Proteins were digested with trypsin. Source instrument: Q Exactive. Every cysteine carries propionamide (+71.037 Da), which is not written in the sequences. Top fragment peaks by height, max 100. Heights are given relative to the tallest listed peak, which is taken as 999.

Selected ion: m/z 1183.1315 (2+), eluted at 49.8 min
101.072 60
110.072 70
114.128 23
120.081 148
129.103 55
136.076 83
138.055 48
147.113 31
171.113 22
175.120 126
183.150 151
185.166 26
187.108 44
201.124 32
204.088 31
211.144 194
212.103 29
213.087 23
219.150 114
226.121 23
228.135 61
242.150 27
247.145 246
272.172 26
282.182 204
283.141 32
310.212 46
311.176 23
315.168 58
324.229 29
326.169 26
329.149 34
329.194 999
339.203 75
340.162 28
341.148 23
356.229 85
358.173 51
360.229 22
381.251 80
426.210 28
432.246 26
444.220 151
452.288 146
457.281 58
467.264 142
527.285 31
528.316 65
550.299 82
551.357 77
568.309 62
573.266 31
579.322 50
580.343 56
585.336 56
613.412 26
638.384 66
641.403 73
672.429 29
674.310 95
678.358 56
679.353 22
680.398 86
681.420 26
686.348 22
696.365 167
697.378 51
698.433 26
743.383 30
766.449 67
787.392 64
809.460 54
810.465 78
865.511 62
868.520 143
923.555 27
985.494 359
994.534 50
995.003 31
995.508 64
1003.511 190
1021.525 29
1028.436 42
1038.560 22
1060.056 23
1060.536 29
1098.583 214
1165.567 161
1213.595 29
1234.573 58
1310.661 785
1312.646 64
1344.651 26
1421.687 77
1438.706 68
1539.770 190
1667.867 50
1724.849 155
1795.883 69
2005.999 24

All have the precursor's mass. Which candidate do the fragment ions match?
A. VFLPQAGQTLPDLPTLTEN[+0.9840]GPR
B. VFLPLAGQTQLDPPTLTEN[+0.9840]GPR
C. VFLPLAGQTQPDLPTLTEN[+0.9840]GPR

Chosen: C (VFLPLAGQTQPDLPTLTEN[+0.9840]GPR).

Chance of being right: 99%
Peak assignments: y3 329.194; y12 1310.661; y9 985.494; b2 247.145; y10 1098.583; int PLA 282.182; int LP 211.144; y14 1539.770; y19^2+ 1003.511; y16 1724.849; int LP-CO 183.150; y4 444.220; immonium F 120.081; int PLAGQ 467.264; y1 175.120; a2 219.150; y6 674.310; y13-NH3 1421.687; int PLAG 339.203; b6 641.403; y17 1795.883; y13 1438.706; y7 787.392; y19-NH3^2+ iso1 995.508; int PLAGQT 568.309; immonium Q 101.072; b4 457.281; b8-NH3 809.460; int QTQ 358.173; y19-NH3^2+ 995.003; y5 573.266; int LPL 324.229; y11 1213.595; y4-H2O 426.210; int QTQ-H2O 340.162; int LAG 242.150; y2 272.172; b7 698.433; a6 613.412; int PDL 326.169; y19 2005.999; y20^2+ 1060.056; int PD 213.087; int QP 226.121; int QPD 341.148; b3 360.229; b10-NH3 1038.560